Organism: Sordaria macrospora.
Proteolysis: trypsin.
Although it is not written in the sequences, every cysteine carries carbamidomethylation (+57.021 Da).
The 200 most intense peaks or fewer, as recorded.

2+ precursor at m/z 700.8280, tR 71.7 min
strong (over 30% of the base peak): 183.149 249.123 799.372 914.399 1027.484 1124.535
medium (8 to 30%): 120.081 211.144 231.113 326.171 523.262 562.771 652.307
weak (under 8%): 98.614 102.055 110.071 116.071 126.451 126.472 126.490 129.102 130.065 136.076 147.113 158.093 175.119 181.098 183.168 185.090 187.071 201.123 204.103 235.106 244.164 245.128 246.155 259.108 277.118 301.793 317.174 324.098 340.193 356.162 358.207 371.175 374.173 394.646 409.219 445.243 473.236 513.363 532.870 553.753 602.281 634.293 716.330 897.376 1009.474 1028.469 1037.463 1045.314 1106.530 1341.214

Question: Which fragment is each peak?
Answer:
m/z 175.119: y1 +R
m/z 246.155: y2 +A
m/z 409.219: y3 +Y
m/z 523.262: y4 +N
m/z 652.307: y5 +E
m/z 799.372: y6 +F
m/z 914.399: y7 +D
m/z 1027.484: y8 +L
m/z 1124.535: y9 +P
m/z 562.771: y9(2+)
m/z 277.118: b2 +EF
m/z 374.173: b3 +P
m/z 602.281: b5 +LD
m/z 158.093: y1-17
m/z 634.293: y5-18
m/z 897.376: y7-17
m/z 1009.474: y8-18
m/z 1106.530: y9-18
m/z 259.108: b2-18
m/z 356.162: b3-18
m/z 102.055: a1
m/z 249.123: a2
m/z 183.149: int. PL-28
m/z 211.144: int. PL
m/z 235.106: int. YA
m/z 245.128: int. FP
m/z 326.171: int. PLD
m/z 473.236: int. FPLD
m/z 120.081: imm. F
m/z 136.076: imm. Y

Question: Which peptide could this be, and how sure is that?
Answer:
1. EFPLDFENYAR (very high, 99%)